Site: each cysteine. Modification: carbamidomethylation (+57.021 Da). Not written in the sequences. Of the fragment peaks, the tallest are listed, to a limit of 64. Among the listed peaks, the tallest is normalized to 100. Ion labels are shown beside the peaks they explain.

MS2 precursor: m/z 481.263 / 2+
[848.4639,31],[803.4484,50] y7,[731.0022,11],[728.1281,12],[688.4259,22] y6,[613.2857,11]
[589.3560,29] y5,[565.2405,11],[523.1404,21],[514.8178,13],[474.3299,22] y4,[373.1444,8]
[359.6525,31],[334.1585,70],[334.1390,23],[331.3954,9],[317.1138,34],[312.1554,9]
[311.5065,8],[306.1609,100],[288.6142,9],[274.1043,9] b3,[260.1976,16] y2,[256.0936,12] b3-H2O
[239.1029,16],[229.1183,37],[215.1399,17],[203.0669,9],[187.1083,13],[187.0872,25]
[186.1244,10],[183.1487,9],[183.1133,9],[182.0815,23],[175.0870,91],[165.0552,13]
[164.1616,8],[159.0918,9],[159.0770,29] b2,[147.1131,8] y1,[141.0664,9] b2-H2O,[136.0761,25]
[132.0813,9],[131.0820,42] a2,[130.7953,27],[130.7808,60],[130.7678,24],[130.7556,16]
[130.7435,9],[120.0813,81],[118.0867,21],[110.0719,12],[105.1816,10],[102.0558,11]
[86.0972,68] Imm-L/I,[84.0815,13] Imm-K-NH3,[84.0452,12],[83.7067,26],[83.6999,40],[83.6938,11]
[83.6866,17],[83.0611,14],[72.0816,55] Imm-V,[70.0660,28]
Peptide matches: {"ASDVDTLLK": 0.99}
Molecular formula: C41H72N10O16
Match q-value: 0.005
Source protein: Receptor-type tyrosine-protein phosphatase zeta (PTPRZ1, P23471)

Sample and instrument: Organism: Homo sapiens. Measurement was carried out with no protease digestion. What were the spectra measured on? Q Exactive HF.